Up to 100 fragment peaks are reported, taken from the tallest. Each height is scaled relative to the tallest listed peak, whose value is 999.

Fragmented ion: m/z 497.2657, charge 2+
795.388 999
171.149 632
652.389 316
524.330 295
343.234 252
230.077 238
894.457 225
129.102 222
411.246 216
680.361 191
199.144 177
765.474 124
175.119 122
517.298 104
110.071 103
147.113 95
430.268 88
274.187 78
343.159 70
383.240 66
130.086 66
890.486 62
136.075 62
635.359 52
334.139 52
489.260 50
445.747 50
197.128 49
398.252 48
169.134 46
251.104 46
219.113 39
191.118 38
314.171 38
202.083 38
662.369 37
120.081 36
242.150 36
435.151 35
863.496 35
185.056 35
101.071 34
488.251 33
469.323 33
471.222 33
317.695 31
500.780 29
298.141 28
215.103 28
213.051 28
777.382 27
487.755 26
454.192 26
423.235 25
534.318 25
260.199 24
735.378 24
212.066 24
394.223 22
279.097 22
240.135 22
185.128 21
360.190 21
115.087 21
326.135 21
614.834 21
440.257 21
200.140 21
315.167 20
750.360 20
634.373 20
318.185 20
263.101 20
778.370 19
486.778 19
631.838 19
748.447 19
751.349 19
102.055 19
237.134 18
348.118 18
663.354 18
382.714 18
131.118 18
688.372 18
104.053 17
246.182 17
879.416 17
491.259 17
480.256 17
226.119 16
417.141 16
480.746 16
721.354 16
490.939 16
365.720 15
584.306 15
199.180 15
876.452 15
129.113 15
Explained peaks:
* 147.11 = y1
* 246.18 = y2
* 343.23 = y3
* 430.27 = y4
* 517.30 = y5
* 680.36 = y6
* 795.39 = y7
* 894.46 = y8
* 199.14 = b2
* 314.17 = b3
* 129.10 = y1-H2O
* 130.09 = y1-NH3
* 777.38 = y7-H2O
* 876.45 = y8-H2O
* 171.15 = a2
* 169.13 = internal PV-CO
* 197.13 = internal PV
* 215.10 = internal VD
* 251.10 = internal YS
* 279.10 = internal DY
* 136.08 = Imm-Y
Leading candidate: VVDYSSPVK (0.99)
Molecular formula: C45H72N10O15; Explained intensity: 50%; Backbone bonds with an ion: 8 of 8; Taxon: Akkermansia muciniphila; Observed mass: 992.517 Da; Residues the ladder does not order: none

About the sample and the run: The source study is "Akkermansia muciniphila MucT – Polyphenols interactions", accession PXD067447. Taxonomy: Akkermansia muciniphila ATCC BAA-835. The sample: strain: MucT (ATCC BAA-835); material: cells; medium: basal medium; treatment: vehicle control; time: 21 h. The sample was digested using trypsin. The measurements used Orbitrap Exploris 480 as the mass spectrometer and HCD for fragmentation.